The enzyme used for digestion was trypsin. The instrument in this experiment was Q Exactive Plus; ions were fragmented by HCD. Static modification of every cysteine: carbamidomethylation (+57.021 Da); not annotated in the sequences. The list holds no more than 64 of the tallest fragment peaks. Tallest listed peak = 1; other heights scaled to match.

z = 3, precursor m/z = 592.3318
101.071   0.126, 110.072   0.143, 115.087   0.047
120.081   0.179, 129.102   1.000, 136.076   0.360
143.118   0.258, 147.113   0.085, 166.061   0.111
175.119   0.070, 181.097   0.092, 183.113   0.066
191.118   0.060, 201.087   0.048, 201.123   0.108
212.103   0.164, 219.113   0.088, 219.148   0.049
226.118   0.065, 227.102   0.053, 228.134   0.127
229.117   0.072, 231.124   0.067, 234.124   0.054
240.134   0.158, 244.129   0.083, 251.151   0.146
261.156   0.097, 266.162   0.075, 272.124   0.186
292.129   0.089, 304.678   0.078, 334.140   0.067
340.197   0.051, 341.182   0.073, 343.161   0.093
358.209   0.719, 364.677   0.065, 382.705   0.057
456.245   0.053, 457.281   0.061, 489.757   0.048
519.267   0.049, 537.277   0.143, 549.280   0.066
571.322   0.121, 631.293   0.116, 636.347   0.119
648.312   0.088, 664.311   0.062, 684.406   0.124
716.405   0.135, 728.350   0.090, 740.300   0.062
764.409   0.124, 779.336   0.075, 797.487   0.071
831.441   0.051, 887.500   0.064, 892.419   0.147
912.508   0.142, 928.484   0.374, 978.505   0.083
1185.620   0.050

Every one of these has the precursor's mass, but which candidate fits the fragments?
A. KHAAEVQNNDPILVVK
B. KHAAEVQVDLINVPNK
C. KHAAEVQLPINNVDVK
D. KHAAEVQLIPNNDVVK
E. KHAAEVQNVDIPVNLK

Answer: B

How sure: confident
Assigned peaks: 101.071 -> Imm-Q, 110.072 -> Imm-H, 129.102 -> y1-H2O, 147.113 -> y1, 244.129 -> y2-NH3, 261.156 -> y2, 266.162 -> b2, 272.124 -> internal AAE, 340.197 -> y3-H2O, 341.182 -> y3-NH3, 343.161 -> internal QVD, 358.209 -> y3, 382.705 -> b7++, 456.245 -> internal EVQV, 457.281 -> y4, 489.757 -> b9++, 519.267 -> b5-H2O, 537.277 -> b5, 571.322 -> y5, 636.347 -> b6, 684.406 -> y6, 764.409 -> b7, 797.487 -> y7, 912.508 -> y8, 978.505 -> b9